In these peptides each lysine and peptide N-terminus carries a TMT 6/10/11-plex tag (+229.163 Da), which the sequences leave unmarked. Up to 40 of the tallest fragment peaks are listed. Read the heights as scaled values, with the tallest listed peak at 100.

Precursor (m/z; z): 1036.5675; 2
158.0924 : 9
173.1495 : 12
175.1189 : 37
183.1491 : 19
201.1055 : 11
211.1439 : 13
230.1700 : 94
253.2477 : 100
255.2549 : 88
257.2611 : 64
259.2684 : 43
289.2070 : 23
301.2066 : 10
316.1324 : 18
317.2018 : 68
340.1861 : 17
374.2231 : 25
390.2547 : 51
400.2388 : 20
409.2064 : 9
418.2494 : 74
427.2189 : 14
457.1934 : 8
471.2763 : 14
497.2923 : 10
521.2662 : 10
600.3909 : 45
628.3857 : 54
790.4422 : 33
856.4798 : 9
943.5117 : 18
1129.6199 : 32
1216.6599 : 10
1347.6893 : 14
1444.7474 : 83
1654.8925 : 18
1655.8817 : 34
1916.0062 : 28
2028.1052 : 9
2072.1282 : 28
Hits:
- STPLPMSPLESLASSAVR, 90%
Monoisotopic mass: 2071.1186 Da
Intensity explained: 66%
Cleavages seen: 8 of 17
Source protein: Pyruvate kinase (KIW84_011328, A0A9D4YNY4)
Protein positions: 371-388
Taxon: Pisum sativum
Precursor neutral mass: 2071.120 Da
Order taken from the database: P3-L4, P8-E10, S11-V17
Peak labels: 175.1189 y1+ | 790.4422 y8+ | 1129.6199 y11+ | 1216.6599 y12+ | 1347.6893 y13+ | 1444.7474 y14+ | 1654.8925 y16+ | 317.2018 b1+ | 418.2494 b2+ | 628.3857 b4+ | 856.4798 b6+ | 943.5117 b7+ | 158.0924 y1-NH3+ | 400.2388 b2-H2O+ | 497.2923 b3-H2O+ | 289.2070 a1+ | 390.2547 a2+ | 600.3909 a4+ | 2072.1282 p+ | 183.1491 PL-CO internal | 211.1439 PL internal | 316.1324 PMS internal | 340.1861 PLE internal | 427.2189 SPLE internal | 230.1700 tag ion | 1655.8817 y16+ M+1

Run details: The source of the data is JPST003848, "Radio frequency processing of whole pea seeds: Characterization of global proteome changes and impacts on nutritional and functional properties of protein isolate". Taxonomy: Lathyrus oleraceus subsp. oleraceus. Enzyme: trypsin. Instrument: Q Exactive.